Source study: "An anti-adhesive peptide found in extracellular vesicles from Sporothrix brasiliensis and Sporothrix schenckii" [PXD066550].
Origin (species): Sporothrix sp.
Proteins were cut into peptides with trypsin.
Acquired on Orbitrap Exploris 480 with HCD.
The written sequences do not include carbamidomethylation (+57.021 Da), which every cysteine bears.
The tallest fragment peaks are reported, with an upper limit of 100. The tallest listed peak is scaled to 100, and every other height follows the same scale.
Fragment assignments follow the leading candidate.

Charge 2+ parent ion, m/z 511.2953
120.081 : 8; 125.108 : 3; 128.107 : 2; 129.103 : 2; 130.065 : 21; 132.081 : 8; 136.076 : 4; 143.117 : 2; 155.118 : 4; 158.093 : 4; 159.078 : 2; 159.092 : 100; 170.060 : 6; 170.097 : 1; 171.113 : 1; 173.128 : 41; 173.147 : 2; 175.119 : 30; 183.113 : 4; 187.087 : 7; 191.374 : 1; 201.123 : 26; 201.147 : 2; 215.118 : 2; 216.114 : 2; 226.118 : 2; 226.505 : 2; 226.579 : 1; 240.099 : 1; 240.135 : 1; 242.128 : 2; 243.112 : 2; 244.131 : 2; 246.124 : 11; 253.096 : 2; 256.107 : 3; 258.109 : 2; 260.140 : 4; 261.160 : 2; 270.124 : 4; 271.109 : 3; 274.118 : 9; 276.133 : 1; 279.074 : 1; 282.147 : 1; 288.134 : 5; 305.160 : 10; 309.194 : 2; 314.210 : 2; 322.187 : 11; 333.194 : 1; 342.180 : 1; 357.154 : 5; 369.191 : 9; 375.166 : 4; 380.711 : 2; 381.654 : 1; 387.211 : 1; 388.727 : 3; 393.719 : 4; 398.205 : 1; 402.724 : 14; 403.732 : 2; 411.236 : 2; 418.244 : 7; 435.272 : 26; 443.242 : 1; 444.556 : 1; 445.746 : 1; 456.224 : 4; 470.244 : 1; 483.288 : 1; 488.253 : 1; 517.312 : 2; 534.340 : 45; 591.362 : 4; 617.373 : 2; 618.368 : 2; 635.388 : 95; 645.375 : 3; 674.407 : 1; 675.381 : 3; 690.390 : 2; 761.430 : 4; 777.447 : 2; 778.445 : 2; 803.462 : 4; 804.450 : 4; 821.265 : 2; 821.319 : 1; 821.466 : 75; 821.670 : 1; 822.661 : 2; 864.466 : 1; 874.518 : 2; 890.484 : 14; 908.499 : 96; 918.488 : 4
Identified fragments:
immonium W 159.09
y7 908.50
y5 635.39
y6 821.47
y4 534.34
a2 173.13
y1 175.12
b2 201.12
y3 435.27
y6-NH3 2+ 402.72
y7-H2O 890.48
SW-CO internal 246.12
y2 322.19
y2-NH3 305.16
b3-H2O 369.19
SW internal 274.12
immonium F 120.08
y3-NH3 418.24
SWT-H2O internal 357.15
WT internal 288.13
WT-H2O internal 270.12
y6-H2O 803.46
y1-NH3 158.09
WT-CO internal 260.14
b2-H2O 183.11
SWT internal 375.17
SW-H2O internal 256.11
y5-H2O 617.37
y4-NH3 517.31
LF internal 261.16
y6 2+ 411.24
y5-H2O 2+ 309.19
b4-H2O 470.24
y7-H2O 2+ 445.75
b4 488.25
Match: ISWTVLFR (99%)
PTMs: none; Chemical formula: C50H76N12O11; Theoretical neutral mass: 1020.5757 Da; Error: +0.4 ppm; Intensity explained: 80%; Bond coverage: 7 of 7; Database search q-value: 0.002; Observed mass: 1020.576 Da; Residues whose order the peaks leave open: none